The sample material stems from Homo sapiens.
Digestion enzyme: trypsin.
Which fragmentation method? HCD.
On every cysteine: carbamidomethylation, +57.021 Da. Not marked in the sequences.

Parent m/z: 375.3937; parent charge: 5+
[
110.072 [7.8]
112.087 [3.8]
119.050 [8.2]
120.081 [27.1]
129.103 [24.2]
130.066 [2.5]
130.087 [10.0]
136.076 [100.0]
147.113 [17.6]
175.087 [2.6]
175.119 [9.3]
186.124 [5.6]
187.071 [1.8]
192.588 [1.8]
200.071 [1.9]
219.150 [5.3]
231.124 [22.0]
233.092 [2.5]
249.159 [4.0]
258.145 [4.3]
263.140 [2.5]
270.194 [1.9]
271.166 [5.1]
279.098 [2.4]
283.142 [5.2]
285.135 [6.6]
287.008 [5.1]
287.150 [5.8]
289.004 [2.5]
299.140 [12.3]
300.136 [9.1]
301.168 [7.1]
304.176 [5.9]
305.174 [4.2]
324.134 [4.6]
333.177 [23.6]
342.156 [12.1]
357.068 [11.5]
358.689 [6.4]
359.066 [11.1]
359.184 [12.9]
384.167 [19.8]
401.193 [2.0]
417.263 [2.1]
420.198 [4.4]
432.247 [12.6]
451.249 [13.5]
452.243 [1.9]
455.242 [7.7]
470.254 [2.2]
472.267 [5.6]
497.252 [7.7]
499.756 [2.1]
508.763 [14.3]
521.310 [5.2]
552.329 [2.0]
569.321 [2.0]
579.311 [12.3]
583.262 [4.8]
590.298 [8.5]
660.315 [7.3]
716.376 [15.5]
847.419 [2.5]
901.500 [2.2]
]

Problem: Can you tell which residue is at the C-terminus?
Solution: Lysine, symbol K.

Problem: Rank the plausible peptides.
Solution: NFRLYYDGKHFVGEK - very high

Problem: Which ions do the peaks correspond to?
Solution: immonium H at 110.072 | immonium R-NH3 at 112.087 | immonium F at 120.081 | y1-H2O at 129.103 | y1-NH3 at 130.087 | immonium Y at 136.076 | y1 at 147.113 | internal-GK at 186.124 | internal-GE at 187.071 | y2-H2O at 258.145 | internal-RL at 270.194 | internal-YD at 279.098 | internal-HF at 285.135 | y8+++ at 301.168 | internal-FR at 304.176 | y3 at 333.177 | y6++ at 358.689 | b3-NH3 at 401.193 | internal-FRL at 417.263 | y4 at 432.247 | y8++ at 451.249 | internal-GKHF at 470.254 | y9-H2O++ at 499.756 | y9++ at 508.763 | y5 at 579.311 | y10++ at 590.298 | y6 at 716.376 | y8 at 901.500

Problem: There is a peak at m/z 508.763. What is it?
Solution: The peak at m/z 508.763 comes from y9++, that is, the last 9 residues (DGKHFVGEK), charge 2+.